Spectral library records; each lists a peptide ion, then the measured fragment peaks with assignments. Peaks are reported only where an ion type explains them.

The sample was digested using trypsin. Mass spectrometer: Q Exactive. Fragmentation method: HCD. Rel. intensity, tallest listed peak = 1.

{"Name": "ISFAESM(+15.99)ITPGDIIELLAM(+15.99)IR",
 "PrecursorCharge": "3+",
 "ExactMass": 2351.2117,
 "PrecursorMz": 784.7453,
 "peak_mz": [506.276, 270.108, 619.360, 861.486, 797.488, 732.445, 442.277, 555.362, 175.119, 668.447, 215.139, 974.571, 201.123, 383.193, 243.134, 910.573, 435.238, 782.336, 996.472, 625.318, 978.463, 895.422, 1292.759, 1266.572, 288.203, 1378.657, 286.139, 1265.571, 371.156, 199.180, 1356.761, 229.118, 449.208, 617.294, 227.175, 197.128, 330.181, 235.107, 348.157, 235.075, 435.187, 207.113, 371.239, 356.219, 548.273],
 "rel": [1.000, 0.884, 0.751, 0.683, 0.530, 0.473, 0.455, 0.416, 0.383, 0.358, 0.354, 0.344, 0.343, 0.326, 0.310, 0.297, 0.280, 0.259, 0.243, 0.219, 0.212, 0.207, 0.201, 0.196, 0.195, 0.193, 0.191, 0.161, 0.153, 0.153, 0.150, 0.143, 0.130, 0.128, 0.122, 0.115, 0.107, 0.070, 0.067, 0.065, 0.059, 0.058, 0.058, 0.058, 0.053],
 "label": ["y4", "PGD internal", "y5", "y7", "y7-CH4SO", "y6", "y4-CH4SO", "y5-CH4SO", "y1", "y6-CH4SO", "IT internal", "y8", "b2", "PGDI internal", "IE internal", "y8-CH4SO", "y3", "b7", "b9", "PGDIIE internal", "b9-H2O", "b8", "y12-CH4SO", "b12 isotope", "y2", "b13", "GDI internal", "b12", "TPGD internal", "II-CO internal", "y12", "DI internal", "SM(+15.99)IT internal", "b6-H2O", "II internal", "IT-H2O internal", "b3-H2O", "SF internal", "FAE internal", "SM(+15.99) internal", "SFAE internal", "SF-CO internal", "y3-CH4SO", "IIE internal", "b5"]}
Estimated confidence: very strong, 99%

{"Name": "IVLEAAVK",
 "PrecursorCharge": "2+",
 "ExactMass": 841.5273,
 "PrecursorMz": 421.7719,
 "peak_mz": [86.097, 185.165, 72.081, 630.381, 213.159, 129.102, 385.207, 388.255, 246.181, 147.113, 143.118, 517.298, 314.170, 729.449, 84.081, 243.134, 317.218, 171.113, 272.124, 371.192, 130.086, 102.055, 242.150, 215.139, 413.240],
 "rel": [1.000, 0.442, 0.211, 0.193, 0.128, 0.105, 0.072, 0.067, 0.061, 0.058, 0.055, 0.053, 0.053, 0.047, 0.043, 0.038, 0.032, 0.029, 0.027, 0.023, 0.021, 0.013, 0.013, 0.012, 0.011],
 "label": ["imm L/I", "a2", "imm V", "y6", "b2", "y1-H2O", "LEAA internal", "y4", "y2", "y1", "AV-CO internal", "y5", "LEA internal", "y7", "imm K-NH3", "LE internal", "y3", "AV internal", "EAA internal", "EAAV internal", "y1-NH3", "imm E", "AAV internal", "LE-CO internal", "VLEA internal"]}
Estimated confidence: very strong, 99%